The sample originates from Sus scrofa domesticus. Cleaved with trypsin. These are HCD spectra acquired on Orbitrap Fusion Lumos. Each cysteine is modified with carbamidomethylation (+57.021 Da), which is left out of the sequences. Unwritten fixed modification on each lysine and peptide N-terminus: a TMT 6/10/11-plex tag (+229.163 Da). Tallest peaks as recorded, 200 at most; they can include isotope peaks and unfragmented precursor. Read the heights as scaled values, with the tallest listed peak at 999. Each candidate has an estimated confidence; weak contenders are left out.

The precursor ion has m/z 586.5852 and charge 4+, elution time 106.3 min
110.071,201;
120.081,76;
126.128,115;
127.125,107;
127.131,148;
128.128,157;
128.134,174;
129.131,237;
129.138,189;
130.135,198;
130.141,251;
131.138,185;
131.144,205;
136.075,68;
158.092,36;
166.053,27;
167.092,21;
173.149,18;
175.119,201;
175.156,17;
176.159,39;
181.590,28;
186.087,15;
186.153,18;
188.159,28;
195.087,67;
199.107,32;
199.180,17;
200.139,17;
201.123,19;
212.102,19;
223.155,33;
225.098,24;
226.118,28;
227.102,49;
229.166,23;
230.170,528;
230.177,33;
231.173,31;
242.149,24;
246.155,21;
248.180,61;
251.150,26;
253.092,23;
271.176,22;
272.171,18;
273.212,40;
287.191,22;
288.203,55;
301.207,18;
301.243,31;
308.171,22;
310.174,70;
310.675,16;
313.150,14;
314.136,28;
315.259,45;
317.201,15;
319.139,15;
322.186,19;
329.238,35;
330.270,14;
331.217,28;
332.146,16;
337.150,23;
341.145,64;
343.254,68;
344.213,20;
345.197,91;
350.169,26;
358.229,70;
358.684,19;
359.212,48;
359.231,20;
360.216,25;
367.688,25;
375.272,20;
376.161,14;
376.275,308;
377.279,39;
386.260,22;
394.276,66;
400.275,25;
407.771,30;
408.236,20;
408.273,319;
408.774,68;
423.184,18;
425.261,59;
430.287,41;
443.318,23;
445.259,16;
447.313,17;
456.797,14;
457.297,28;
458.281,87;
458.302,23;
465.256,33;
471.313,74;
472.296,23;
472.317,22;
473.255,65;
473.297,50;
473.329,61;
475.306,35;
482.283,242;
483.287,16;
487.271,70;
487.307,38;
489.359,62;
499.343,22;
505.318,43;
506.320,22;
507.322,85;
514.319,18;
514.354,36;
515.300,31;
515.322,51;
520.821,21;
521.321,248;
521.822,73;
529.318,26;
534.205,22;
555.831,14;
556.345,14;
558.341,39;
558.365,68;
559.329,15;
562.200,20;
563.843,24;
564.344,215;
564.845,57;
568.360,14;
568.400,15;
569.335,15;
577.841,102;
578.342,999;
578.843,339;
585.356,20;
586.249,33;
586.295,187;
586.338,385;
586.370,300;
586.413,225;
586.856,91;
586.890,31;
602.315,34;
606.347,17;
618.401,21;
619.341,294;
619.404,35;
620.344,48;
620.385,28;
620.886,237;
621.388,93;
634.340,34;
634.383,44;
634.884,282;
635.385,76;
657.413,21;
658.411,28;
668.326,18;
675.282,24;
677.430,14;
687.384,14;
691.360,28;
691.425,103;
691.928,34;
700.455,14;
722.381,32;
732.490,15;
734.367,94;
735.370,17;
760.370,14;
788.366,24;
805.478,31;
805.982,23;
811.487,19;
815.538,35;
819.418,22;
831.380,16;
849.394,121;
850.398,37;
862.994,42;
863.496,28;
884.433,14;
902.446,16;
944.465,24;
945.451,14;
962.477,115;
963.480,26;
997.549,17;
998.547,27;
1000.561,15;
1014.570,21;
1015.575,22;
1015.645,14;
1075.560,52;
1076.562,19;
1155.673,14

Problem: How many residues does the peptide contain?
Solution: 16 amino acid residues.

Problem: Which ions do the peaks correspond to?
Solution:
175.119  y1 +R
288.203  y2 +I
425.261  y3 +H
482.283  y4 +G
619.341  y5 +H
310.174  y5(2+)
734.367  y6 +D
367.688  y6(2+)
849.394  y7 +D
962.477  y8 +L
1075.560  y9 +L
345.197  b1 +D
458.281  b2 +L
815.538  b3 +K
408.273  b3(2+)
456.797  b4(2+) +P
521.321  b5(2+) +E
1155.673  b6 +N
578.342  b6(2+)
634.884  b7(2+) +I
691.425  b8(2+) +L
805.478  b10(2+) +LD
862.994  b11(2+) +D
158.092  y1-NH3
271.176  y2-NH3
408.236  y3-NH3
465.256  y4-NH3
602.315  y5-NH3
358.684  y6-H2O(2+)
831.380  y7-H2O
944.465  y8-H2O
945.451  y8-NH3
569.335  b6-H2O(2+)
317.201  a1
430.287  a2
167.092  internal-HG-CO
195.087  internal-HG
199.107  internal-PE-CO
223.155  internal-HI-CO
225.098  internal-DH-CO
227.102  internal-PE
251.150  internal-HI
253.092  internal-DH
308.171  internal-GHI
332.146  internal-HGH
341.145  internal-PEN
568.400  internal-LKP
110.071  immonium H
230.170  intact tag
126.128  reporter ion
127.125  reporter ion
127.131  reporter ion
128.128  reporter ion
128.134  reporter ion
129.131  reporter ion
129.138  reporter ion
130.135  reporter ion
130.141  reporter ion
131.138  reporter ion
131.144  reporter ion
231.173  intact tag isotope
310.675  y5(2+) isotope
408.774  b3(2+) isotope
483.287  y4 isotope
521.822  b5(2+) isotope
578.843  b6(2+) isotope
620.344  y5 isotope
635.385  b7(2+) isotope
691.928  b8(2+) isotope
735.370  y6 isotope
805.982  b10(2+) isotope
850.398  y7 isotope
863.496  b11(2+) isotope
963.480  y8 isotope
1076.562  y9 isotope

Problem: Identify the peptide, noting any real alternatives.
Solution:
- DLKPENILLDDHGHIR [0.99]

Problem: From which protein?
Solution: G protein-coupled receptor kinase (GRK6, A0A287AM21), residues 311 to 326.

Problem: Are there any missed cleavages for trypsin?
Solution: Count: 0.